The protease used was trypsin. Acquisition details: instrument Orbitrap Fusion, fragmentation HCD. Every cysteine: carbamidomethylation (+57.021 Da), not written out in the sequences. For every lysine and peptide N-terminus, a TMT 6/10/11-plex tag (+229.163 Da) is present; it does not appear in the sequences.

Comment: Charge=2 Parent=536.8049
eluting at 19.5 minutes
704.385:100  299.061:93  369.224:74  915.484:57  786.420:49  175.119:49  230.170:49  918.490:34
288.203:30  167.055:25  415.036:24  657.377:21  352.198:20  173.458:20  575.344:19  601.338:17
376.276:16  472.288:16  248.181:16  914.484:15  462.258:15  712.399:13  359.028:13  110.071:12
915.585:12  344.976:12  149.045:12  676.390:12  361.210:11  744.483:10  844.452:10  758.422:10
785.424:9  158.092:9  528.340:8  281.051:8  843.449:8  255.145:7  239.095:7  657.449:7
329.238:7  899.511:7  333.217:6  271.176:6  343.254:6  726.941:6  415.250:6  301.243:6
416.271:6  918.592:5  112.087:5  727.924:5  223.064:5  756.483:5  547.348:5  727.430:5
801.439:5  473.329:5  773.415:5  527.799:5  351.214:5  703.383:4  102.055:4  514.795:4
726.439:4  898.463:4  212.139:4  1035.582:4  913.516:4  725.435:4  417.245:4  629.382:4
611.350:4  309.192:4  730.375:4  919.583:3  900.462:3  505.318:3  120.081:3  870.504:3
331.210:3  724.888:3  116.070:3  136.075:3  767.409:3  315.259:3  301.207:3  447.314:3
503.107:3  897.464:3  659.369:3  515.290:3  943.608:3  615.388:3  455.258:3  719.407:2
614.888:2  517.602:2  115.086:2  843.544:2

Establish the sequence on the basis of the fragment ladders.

Neutral precursor mass: 1071.595 Da, from m/z 536.8049 at charge 2+.

Reading from the C-terminal end, the y series starts at water plus a proton (19.018):
y1 175.119: +156.101 = R
y3 369.224: +194.105 = tentatively P + P
y5 611.350: +242.126 = a gap that fits E + L/I (order open)
y6 712.399: +101.049 = T
How far from the last y ion to MH+? 360.20 = M with the terminal +229.16

b series, read from the N-terminus, beginning at a proton (1.007):
b1 361.210: +360.203 = M with the terminal +229.16
b2 462.258: +101.048 = T
b3 575.344: +113.086 = L/I
b4 704.385: +129.041 = E
b5 801.439: +97.054 = P
Remainder from the last b ion to MH+ minus water: 253.15 = a gap that fits P + R (order open)

Across the two ladders, b 801.439 to the complement of y 175.119: 97.05 = P

MTIEPPR matches; calculated mass 1071.595 Da. The steps do not tell L from I, so the letters chosen there are not shown by the ladders.

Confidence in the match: 99%
Assignments:
- 102.06: imm E
- 112.09: imm R-17
- 158.09: y1-17
- 175.12: y1
- 230.17: whole tag
- 255.15: y2-17
- 333.22: a1
- 351.21: y3-18
- 352.20: y3-17
- 361.21: b1
- 369.22: y3
- 462.26: b2
- 527.80: prec-18^2
- 547.35: a3
- 575.34: b3
- 611.35: y5
- 676.39: a4
- 704.39: b4
- 712.40: y6
- 801.44: b5
Likely co-fragmented peptide: LEEPSLR (2+, m/z 536.81): y2 288.20, y4 472.29, b3 601.34, y6 730.38, b5 785.42